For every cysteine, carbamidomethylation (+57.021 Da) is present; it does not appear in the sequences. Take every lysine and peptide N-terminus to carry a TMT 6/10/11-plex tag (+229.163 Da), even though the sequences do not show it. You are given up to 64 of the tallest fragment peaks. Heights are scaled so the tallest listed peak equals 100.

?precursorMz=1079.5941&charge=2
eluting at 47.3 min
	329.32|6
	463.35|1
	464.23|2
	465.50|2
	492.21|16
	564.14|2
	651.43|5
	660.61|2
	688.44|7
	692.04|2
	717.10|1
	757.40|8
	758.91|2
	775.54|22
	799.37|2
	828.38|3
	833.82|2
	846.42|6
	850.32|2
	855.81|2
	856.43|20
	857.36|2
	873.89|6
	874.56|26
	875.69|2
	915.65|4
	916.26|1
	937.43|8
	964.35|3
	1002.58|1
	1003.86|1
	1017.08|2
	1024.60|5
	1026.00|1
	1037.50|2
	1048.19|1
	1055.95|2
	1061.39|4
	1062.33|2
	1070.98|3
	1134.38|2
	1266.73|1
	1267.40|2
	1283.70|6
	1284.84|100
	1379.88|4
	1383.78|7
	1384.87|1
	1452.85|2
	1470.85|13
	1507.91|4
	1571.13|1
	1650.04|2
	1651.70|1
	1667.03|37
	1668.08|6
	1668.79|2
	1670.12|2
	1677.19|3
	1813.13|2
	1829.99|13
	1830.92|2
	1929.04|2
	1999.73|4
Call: VYPVSVPYSSAQSTSK
ID confidence: near certain
Formula: C92[13C]8H158N20[15N]2O30
Intensity explained: 79%
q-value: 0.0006
Ions assigned: [(463.35, "y2+"), (651.43, "y4+"), (937.43, "y7+"), (1024.60, "y8+"), (1284.84, "y10+"), (1383.78, "y11+"), (1470.85, "y12+"), (1667.03, "y14+"), (1829.99, "y15+"), (915.65, "y15++"), (329.32, "b1+"), (492.21, "b2+"), (688.44, "b4+"), (775.54, "b5+"), (874.56, "b6+"), (1379.88, "b11+"), (1507.91, "b12+"), (1266.73, "y10-H2O+"), (1452.85, "y12-H2O+"), (757.40, "b5-H2O+"), (856.43, "b6-H2O+"), (660.61, "a4+"), (857.36, "b6-H2O+ M+1"), (875.69, "b6+ M+1"), (1384.87, "y11+ M+1"), (1668.08, "y14+ M+1"), (1830.92, "y15+ M+1")]

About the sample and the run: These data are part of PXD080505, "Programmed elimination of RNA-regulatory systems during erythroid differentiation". Species listed for the study: Homo sapiens and Mus musculus. Conditions of this sample: material: sorted blood reticulocytes; method: TMT multiplexed, SPS-MS3 with FAIMS; fraction: BPRP fraction 12. Protein digestion was performed with trypsin. The experiment used CID for fragmentation. Fragments were measured at unit resolution, so match them within 0.5 m/z.